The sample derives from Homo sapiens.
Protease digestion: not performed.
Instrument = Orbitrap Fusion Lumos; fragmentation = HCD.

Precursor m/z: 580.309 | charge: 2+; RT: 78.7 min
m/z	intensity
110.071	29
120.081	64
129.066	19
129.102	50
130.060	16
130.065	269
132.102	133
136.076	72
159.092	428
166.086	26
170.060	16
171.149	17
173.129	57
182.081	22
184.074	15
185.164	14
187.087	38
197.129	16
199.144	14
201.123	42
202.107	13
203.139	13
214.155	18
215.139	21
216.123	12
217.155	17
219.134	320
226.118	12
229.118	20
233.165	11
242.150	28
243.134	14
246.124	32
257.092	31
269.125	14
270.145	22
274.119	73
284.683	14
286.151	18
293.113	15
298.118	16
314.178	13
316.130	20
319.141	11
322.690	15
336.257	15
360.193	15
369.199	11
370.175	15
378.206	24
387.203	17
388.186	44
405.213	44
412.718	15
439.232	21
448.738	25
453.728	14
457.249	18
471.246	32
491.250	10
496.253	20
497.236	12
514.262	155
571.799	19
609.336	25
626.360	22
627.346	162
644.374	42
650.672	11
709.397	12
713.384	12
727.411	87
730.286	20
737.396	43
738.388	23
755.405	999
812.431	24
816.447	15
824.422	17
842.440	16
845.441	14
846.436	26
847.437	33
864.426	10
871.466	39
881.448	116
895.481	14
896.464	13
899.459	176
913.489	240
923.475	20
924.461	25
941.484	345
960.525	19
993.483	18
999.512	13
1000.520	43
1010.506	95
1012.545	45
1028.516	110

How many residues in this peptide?
The peptide is 9 residues long.

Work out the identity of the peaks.
y1 +L = 132.10, y2 +S = 219.13, y3 +W = 405.21, b2 +ER = 286.15, b4 +LD = 514.26, b5 +L = 627.35, b5++ = 314.18, b6 +Q = 755.41, b6++ = 378.21, b7 +W = 941.48, b7++ = 471.25, b8 +S = 1028.52, y2-H2O = 201.12, y3-H2O = 387.20, b2-NH3 = 269.13, b4-H2O = 496.25, b4-NH3 = 497.24, b5-H2O = 609.34, b6-H2O = 737.40, b6-H2O++ = 369.20, b7-H2O = 923.48, b7-NH3 = 924.46, b8-H2O = 1010.51, a6 = 727.41, a7 = 913.49, a8 = 1000.52, precursor-NH3++ = 571.80, internal-LQ-CO = 214.16, internal-LD = 229.12, internal-LQ = 242.15, internal-WS-CO = 246.12, internal-WS = 274.12, imm(W) = 159.09

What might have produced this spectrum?
ERLDLQWSL
P(correct): 0.99